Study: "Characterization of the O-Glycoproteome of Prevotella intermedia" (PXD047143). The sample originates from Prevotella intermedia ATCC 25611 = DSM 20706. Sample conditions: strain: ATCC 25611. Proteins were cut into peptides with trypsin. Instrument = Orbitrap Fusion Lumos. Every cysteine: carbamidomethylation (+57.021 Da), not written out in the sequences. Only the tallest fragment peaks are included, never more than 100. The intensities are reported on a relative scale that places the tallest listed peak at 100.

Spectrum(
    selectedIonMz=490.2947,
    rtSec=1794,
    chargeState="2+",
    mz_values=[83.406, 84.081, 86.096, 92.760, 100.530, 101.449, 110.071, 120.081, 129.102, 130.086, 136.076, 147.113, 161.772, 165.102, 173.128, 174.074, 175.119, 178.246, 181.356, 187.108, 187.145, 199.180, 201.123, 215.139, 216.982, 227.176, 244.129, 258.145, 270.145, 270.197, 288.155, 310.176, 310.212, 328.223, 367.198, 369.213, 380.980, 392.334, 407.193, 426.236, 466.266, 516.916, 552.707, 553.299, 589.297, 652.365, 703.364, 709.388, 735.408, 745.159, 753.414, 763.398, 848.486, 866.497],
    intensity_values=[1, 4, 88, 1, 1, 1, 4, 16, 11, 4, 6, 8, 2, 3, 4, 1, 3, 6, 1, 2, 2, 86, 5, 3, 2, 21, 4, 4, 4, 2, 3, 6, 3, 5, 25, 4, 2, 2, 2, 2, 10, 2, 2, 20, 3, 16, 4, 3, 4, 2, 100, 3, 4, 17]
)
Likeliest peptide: IITVSVGYK, 99%
Chemical formula: C46H78N10O13
Calculated monoisotopic mass: 978.5750 Da
Error: -0.1 ppm
Bonds covered: 8 of 8
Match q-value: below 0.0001
Order taken from the database: none
Peak identities:
imm(K-NH3): 84.081
imm(L/I): 86.096
y1-H2O: 129.102
y1-NH3: 130.086
imm(Y): 136.076
y1: 147.113
internal TV-CO: 173.128
internal VS: 187.108
internal IT-CO: 187.145
a2: 199.180
internal TV: 201.123
internal IT: 215.139
b2: 227.176
internal SVG: 244.129
internal TVS-H2O: 270.145
internal TVS: 288.155
y2: 310.176
b3-H2O: 310.212
b3: 328.223
y3: 367.198
internal SVGY: 407.193
y4: 466.266
y5: 553.299
y6: 652.365
y7-H2O: 735.408
y7: 753.414
y8-H2O: 848.486
y8: 866.497